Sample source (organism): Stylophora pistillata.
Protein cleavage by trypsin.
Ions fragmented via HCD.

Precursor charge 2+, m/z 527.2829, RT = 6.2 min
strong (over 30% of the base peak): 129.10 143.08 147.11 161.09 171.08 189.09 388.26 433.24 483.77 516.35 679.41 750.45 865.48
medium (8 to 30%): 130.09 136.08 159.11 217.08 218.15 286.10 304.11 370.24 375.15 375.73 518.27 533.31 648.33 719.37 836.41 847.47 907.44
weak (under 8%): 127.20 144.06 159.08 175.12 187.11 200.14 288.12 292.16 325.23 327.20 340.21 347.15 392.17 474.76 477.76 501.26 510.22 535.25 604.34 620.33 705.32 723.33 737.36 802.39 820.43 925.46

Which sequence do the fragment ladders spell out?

Neutral mass 1052.551 Da (precursor m/z 527.2829, 2+).

We read the y series from the C-terminus, starting from water plus a proton (19.018):
y1 147.11: +128.09 = K
y2 218.15: +71.04 = A
y4 388.26: +170.11 = a mass that would fit A + V, or G + L/I
y5 516.35: +128.09 = K
y6 679.41: +163.06 = Y
y7 750.45: +71.04 = A
y8 865.48: +115.03 = D
Gap from the last y ion to MH+: 188.08 = a mass that would fit G + M, or S + T

b series, read from the N-terminus, starting from a proton (1.007):
b2 189.09: +188.08 = a mass that would fit S + T
b3 304.11: +115.02 = D
b4 375.15: +71.04 = A
b(n) 723.33: +348.18 = a stretch of undetermined residues
b(n) 836.41: +113.08 = L/I
b(n) 907.44: +71.03 = A
From the final b ion to the whole peptide (MH+ minus water): 128.11 = K

From b 723.33, y 388.26 and the neutral mass: 57.02 = G

From these steps alone: [188.08 Da]DAYKGLAK. Each L may be isoleucine.

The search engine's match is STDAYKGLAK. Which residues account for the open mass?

The gap of 188.08 is ST, calculated 188.080.
Calculated mass 1052.550 Da; observed 1052.551 Da.

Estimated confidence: secure
Annotated peaks: y1-H2O at 129.10 | y1-NH3 at 130.09 | imm Y at 136.08 | y1 at 147.11 | a2 at 161.09 | b2-H2O at 171.08 | b2 at 189.09 | y2-H2O at 200.14 | internal TD at 217.08 | y2 at 218.15 | b3-H2O at 286.10 | internal TDA at 288.12 | internal YK at 292.16 | b3 at 304.11 | y6++ at 340.21 | a4 at 347.15 | y4-H2O at 370.24 | b4 at 375.15 | y7++ at 375.73 | y4 at 388.26 | y8++ at 433.24 | y9-H2O++ at 474.76 | y9++ at 483.77 | y5 at 516.35 | precursor-H2O++ at 518.27 | y6 at 679.41 | b7-H2O at 705.32 | b7 at 723.33 | y7 at 750.45 | b8 at 836.41 | y8-H2O at 847.47 | y8 at 865.48 | b9 at 907.44